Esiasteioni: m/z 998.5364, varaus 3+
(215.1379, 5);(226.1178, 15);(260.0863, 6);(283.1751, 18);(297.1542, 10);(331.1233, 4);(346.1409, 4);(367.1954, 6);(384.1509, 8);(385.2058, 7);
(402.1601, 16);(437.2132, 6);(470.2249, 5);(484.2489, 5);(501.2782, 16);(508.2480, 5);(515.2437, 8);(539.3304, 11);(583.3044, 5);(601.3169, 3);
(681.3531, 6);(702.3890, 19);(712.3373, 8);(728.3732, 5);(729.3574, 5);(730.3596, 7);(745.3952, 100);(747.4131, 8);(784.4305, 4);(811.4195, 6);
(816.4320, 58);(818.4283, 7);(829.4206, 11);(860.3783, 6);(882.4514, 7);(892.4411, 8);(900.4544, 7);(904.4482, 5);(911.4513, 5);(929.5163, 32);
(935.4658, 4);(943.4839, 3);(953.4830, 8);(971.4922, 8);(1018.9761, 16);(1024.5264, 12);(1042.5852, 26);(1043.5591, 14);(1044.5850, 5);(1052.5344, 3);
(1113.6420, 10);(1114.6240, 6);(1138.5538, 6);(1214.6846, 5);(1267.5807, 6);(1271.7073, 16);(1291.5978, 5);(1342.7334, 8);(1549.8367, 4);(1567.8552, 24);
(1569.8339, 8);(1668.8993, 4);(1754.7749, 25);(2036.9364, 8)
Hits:
1) TLESGLEVAAAPSVTPQAGTALLAPFPTQR [almost certain]
PTMs: none
Calculated mass: 2992.5870 Da
Precursor error: +0.1 ppm
Intensity explained: 58%
Residues the ladder does not order: T1-L2, E3-L6, A11-V14, P16-Q17, A21-L22, P25-F26, P27-R30
Explained peaks:
(215.1379, 5) "b2+";(226.1178, 15) "int(PQ)";(260.0863, 6) "unknown";(283.1751, 18) "unknown";(297.1542, 10) "int(PQA)";(331.1233, 4) "unknown";(346.1409, 4) "unknown";(367.1954, 6) "unknown";(384.1509, 8) "unknown";(385.2058, 7) "int(PSVT)";
(402.1601, 16) "unknown";(437.2132, 6) "unknown";(470.2249, 5) "b5-H2O+";(484.2489, 5) "y4-NH3+";(501.2782, 16) "y4+";(508.2480, 5) "unknown";(515.2437, 8) "unknown";(539.3304, 11) "unknown";(583.3044, 5) "b6-H2O+";(601.3169, 3) "b6+";
(681.3531, 6) "unknown";(702.3890, 19) "unknown";(712.3373, 8) "unknown";(728.3732, 5) "y6-NH3+";(729.3574, 5) "unknown";(730.3596, 7) "b7+";(745.3952, 100) "y6+";(747.4131, 8) "unknown";(784.4305, 4) "y15++";(811.4195, 6) "b8-H2O+";
(816.4320, 58) "y7+";(818.4283, 7) "unknown";(829.4206, 11) "b8+";(860.3783, 6) "unknown";(882.4514, 7) "b9-H2O+";(892.4411, 8) "unknown";(900.4544, 7) "b9+";(904.4482, 5) "unknown";(911.4513, 5) "unknown";(929.5163, 32) "y8+";
(935.4658, 4) "unknown";(943.4839, 3) "unknown";(953.4830, 8) "b10-H2O+";(971.4922, 8) "b10+";(1018.9761, 16) "unknown";(1024.5264, 12) "b11-H2O+";(1042.5852, 26) "unknown";(1043.5591, 14) "unknown";(1044.5850, 5) "unknown";(1052.5344, 3) "unknown";
(1113.6420, 10) "y10+";(1114.6240, 6) "unknown";(1138.5538, 6) "unknown";(1214.6846, 5) "y11+";(1267.5807, 6) "unknown";(1271.7073, 16) "y12+";(1291.5978, 5) "unknown";(1342.7334, 8) "y13+";(1549.8367, 4) "y15-H2O+";(1567.8552, 24) "y15+";
(1569.8339, 8) "unknown";(1668.8993, 4) "y16+";(1754.7749, 25) "unknown";(2036.9364, 8) "unknown"
Probably co-isolated: SGDAAIVDMVPGKPMC[Carbamidomethyl]VESFSDYPPLGR (3+), giving 260.0863: b3+, 331.1233: b4+, 402.1601: b5+, 515.2437: b6+, 539.3304: y5+, 702.3890: y6+, 860.3783: b9+, 904.4482: y8+, 1138.5538: y10+, 1754.7749: y15+, 2036.9364: y18+

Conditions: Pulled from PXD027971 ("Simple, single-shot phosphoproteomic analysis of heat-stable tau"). Organisms in this study: Macaca mulatta and Rattus norvegicus. Sample details: material: dorsolateral prefrontal cortex; time: 25.3 years of age; age group: aged; extract: heat-stable fraction, total lysate (unenriched). Digestion of the proteins employed trypsin. The spectra were recorded on Q Exactive.